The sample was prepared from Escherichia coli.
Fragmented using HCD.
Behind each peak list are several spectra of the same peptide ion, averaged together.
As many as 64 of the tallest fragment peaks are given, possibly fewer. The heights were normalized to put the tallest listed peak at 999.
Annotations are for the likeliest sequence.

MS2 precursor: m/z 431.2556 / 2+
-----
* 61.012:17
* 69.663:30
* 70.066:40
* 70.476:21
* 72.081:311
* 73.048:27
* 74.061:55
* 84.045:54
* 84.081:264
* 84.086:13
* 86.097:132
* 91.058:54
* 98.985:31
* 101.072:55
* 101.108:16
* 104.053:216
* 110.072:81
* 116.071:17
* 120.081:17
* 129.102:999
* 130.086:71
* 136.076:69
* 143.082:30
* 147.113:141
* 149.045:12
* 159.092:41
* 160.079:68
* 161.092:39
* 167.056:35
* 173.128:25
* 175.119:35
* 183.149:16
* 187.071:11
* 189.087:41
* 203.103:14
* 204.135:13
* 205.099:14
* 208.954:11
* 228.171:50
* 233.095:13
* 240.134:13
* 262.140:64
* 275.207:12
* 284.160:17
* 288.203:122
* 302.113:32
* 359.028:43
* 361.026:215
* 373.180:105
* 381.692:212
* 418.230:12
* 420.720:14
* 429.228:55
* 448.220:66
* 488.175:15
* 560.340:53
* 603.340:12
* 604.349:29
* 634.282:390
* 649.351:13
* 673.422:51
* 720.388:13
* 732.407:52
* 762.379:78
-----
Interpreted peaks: 147.11 = y1 +K | 275.21 = y2 +K | 560.34 = y5 +ADV | 673.42 = y6 +L | 189.09 = b2 +ST | 129.10 = y1-H2O | 130.09 = y1-NH3 | 284.16 = b3-H2O | 161.09 = a2 | 72.08 = V immonium | 74.06 = T immonium | 84.08 = K-NH3 immonium | 86.10 = L/I immonium | 101.11 = K immonium
Likeliest peptide: STLADVKK
P(correct): 0.99
Mods: none
Chemical formula: C37H68N10O13
Intensity explained: 45%
From protein: Transcriptional repressor PaaX (paaX, P76086)
Location: 121-128
Taxon: Escherichia coli
Stretches of unproven order: S1-T2, A4-V6